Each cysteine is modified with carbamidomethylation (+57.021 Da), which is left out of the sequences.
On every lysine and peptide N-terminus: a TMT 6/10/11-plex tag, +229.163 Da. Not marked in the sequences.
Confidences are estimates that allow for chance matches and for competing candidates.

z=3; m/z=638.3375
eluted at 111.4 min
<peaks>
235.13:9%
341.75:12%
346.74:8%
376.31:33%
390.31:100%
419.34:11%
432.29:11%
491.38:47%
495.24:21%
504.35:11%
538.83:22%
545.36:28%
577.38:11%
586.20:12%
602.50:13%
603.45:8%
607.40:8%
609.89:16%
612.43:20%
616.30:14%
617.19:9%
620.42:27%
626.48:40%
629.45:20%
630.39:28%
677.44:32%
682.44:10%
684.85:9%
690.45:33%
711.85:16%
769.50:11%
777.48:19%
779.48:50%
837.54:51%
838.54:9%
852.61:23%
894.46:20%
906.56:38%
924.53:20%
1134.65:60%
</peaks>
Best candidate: GETIFEIDPHLQER - high
Mods: only the fixed ones | Mass error: +0.7 ppm | Bonds covered: 8 of 13 | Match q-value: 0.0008 | Organism: Homo sapiens | Measured neutral mass: 1911.991 Da | Order not shown by the fragments: G1-I4, Q12-R14
What each peak is:
<peaks>
235.13:9% = n/a
341.75:12% = y5²⁺
346.74:8% = n/a
376.31:33% = n/a
390.31:100% = y6²⁺
419.34:11% = n/a
432.29:11% = y3
491.38:47% = n/a
495.24:21% = n/a
504.35:11% = y8²⁺
538.83:22% = n/a
545.36:28% = y4
577.38:11% = n/a
586.20:12% = n/a
602.50:13% = n/a
603.45:8% = n/a
607.40:8% = b9-H2O²⁺
609.89:16% = n/a
612.43:20% = b4-H2O
616.30:14% = b9²⁺
617.19:9% = n/a
620.42:27% = n/a
626.48:40% = n/a
629.45:20% = n/a
630.39:28% = b4
677.44:32% = n/a
682.44:10% = y5
684.85:9% = b10²⁺
690.45:33% = n/a
711.85:16% = n/a
769.50:11% = n/a
777.48:19% = b5
779.48:50% = y6
837.54:51% = n/a
838.54:9% = n/a
852.61:23% = n/a
894.46:20% = y7
906.56:38% = b6
924.53:20% = n/a
1134.65:60% = b8
</peaks>

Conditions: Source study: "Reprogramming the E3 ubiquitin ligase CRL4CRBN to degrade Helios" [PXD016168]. The specimen is from Homo sapiens. Conditions of this sample: run type: fraction series; strain: Jurkat; material: cells; health: T-cell acute lymphoblastic leukemia cell line; time: 4 hours; tmt channels: vehicle (DMSO) x3, ALV1 1 µM, ALV2 1 µM; fraction: 15. Digestion protease: trypsin. Instrument: Orbitrap Fusion Lumos, CID. MS2 resolution: low (0.5 m/z tolerance).